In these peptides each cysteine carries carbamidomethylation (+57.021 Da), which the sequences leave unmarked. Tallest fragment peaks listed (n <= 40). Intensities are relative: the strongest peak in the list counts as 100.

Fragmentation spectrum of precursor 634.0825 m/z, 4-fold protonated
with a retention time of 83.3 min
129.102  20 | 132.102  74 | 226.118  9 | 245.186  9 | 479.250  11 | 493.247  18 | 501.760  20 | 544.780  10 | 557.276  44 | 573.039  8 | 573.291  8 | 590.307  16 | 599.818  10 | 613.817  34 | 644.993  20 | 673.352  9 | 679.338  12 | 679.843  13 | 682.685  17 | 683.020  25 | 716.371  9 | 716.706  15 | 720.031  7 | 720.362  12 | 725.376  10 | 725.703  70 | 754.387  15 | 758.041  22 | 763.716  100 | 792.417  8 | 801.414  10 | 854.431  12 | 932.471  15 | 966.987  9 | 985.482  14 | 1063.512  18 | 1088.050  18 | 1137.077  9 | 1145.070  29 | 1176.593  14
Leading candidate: DKADRVYHQLMGHRPQLENLL, probability 98%
PTMs: none | Molecular formula: C110H177N35O32S | Calculated mass: 2532.3020 Da | Cleavages seen: 10 of 20 | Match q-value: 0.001 | Neutral mass: 2532.301 Da | Peptide ends: one end was not made by the enzyme | Order not fixed by the main ion series: D1-H8, G12-R14, P15-Q16
Peak annotations:
132.102: y1
226.118: b2-H2O
245.186: y2
493.247: b8++
557.276: b9++
613.817: b10++
644.993: b16+++
679.338: b11++
679.843: b11++ 13C
682.685: b17+++
683.020: b17+++ 13C
725.703: b18+++
763.716: b19+++
801.414: b20+++
854.431: b14++
966.987: b16++
985.482: b8
1088.050: b18++
1137.077: y19-NH3++
1145.070: b19++

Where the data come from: Digestion protease: Asp-N. Which instrument and fragmentation? Orbitrap Exploris 480 and HCD.